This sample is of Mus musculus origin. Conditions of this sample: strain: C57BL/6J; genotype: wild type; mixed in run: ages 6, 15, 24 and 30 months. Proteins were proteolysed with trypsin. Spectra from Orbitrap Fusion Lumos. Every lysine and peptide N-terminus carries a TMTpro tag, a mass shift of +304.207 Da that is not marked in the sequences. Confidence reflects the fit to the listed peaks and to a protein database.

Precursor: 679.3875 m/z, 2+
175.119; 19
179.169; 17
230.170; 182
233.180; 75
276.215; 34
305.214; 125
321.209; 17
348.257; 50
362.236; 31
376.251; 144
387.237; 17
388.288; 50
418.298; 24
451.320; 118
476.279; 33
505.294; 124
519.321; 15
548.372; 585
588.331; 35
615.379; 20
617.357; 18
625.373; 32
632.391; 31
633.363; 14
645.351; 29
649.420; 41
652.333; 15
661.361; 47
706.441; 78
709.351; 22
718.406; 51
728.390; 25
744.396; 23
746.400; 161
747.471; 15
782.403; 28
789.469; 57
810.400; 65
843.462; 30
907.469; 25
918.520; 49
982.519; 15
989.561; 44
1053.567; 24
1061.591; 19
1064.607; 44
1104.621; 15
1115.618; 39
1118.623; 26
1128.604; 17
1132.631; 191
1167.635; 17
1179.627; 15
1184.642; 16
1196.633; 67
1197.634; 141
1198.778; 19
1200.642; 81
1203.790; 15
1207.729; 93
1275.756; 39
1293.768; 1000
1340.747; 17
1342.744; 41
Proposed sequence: AEM[Oxidation]GTPK (prob. 99%)
Error: +2.7 ppm | Neutral mass: 1356.760 Da | Residues whose order the peaks leave open: none
Labelled peaks: {"548.372": "y2", "746.400": "b5-CH4SO", "376.251": "b1", "305.214": "tag ion", "505.294": "b2", "451.320": "y1", "706.441": "y4", "810.400": "b5", "348.257": "a1", "918.520": "y6-CH4SO", "649.420": "y3", "588.331": "b3-CH4SO", "632.391": "y3-NH3", "645.351": "b4-CH4SO", "782.403": "a5", "709.351": "b4", "652.333": "b3", "982.519": "y6"}